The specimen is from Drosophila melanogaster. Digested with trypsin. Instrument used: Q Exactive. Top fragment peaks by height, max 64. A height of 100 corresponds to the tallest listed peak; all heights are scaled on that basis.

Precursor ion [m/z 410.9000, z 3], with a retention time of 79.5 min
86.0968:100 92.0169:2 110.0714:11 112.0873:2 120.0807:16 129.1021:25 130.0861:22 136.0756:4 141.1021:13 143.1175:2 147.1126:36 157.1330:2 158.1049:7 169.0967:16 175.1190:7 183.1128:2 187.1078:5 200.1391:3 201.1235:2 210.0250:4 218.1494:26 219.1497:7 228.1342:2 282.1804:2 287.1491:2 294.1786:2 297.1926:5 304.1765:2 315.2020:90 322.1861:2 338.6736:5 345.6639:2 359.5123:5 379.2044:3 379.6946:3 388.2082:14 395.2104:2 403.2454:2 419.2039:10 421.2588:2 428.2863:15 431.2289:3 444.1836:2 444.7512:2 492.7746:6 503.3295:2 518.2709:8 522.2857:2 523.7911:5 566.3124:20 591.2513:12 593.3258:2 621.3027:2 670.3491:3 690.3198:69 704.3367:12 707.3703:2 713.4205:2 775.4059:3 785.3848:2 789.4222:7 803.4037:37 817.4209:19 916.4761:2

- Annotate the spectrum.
  147.1126 (y1 +K); 218.1494 (y2 +A); 315.2020 (y3 +P); 158.1049 (y3^2); 428.2863 (y4 +L); 713.4205 (y7 +GDL); 492.7746 (y9^2 +RN(+0.98)); 566.3124 (y10^2 +F); 403.2454 (b3 +VFR); 518.2709 (b4 +N(+0.98)); 690.3198 (b6 +GD); 345.6639 (b6^2); 803.4037 (b7 +L); 129.1021 (y1-H2O); 130.0861 (y1-NH3); 200.1391 (y2-H2O); 201.1235 (y2-NH3); 297.1926 (y3-H2O); 219.1497 (a2); 775.4059 (a7); 141.1021 (int. PA-CO); 169.0967 (int. PA); 282.1804 (int. LPA); 304.1765 (int. FR); 419.2039 (int. FRN(+0.98)); 444.1836 (int. RN(+0.98)GD); 86.0968 (immonium L/I); 112.0873 (immonium R-NH3); 120.0807 (immonium F)

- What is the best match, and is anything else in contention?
  VFRN(+0.98)GDLLPAK [99%]